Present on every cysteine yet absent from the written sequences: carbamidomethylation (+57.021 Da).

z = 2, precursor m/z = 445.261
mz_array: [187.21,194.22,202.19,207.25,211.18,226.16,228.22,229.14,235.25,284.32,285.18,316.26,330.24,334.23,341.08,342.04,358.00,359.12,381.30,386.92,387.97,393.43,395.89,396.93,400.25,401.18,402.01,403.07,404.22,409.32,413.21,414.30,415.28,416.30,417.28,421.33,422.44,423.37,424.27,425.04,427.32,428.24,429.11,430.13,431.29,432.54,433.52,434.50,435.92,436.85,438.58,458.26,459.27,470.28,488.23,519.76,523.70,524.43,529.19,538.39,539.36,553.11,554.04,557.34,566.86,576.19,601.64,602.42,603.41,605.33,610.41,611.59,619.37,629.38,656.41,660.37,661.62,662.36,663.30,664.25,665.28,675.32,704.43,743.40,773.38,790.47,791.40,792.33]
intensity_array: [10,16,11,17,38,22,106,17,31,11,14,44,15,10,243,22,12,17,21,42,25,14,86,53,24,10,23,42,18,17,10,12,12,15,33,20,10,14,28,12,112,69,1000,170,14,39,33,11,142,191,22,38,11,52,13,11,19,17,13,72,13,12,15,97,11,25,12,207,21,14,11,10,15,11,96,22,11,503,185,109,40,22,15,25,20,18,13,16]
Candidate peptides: {"VQGFPTIK": "98%"}
Molecular formula: C42H68N10O11
Monoisotopic mass: 888.5069 Da
Intensity explained: 25%
Backbone bonds with an ion: 4 of 7
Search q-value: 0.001
Source protein: protein disulfide-isomerase (CHLRE_07g328150v5, A8IHI1)
Position in protein: 99-106
Stretches of unproven order: G3-F4, P5-I7
Identified fragments: 662.36 = y6 | 602.42 = a6 | 663.30 = y6 isotope | 228.22 = b2 | 395.89 = y7(2+) | 458.26 = y4 | 211.18 = b2-NH3 | 743.40 = b7 | 459.27 = y4 isotope

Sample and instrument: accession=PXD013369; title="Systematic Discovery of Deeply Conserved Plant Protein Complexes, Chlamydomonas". This sample is of Chlamydomonas reinhardtii origin. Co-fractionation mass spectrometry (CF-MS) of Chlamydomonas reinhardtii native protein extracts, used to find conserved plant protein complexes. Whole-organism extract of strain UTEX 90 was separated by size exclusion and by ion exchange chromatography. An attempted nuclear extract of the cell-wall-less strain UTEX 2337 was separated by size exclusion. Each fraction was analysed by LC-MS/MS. Experimental condition: run type: fraction series; material: whole cells; fraction: 50. Proteins were cut into peptides with trypsin. How were the ions fragmented? By CID. Fragments were measured at unit resolution, so match them within 0.5 m/z.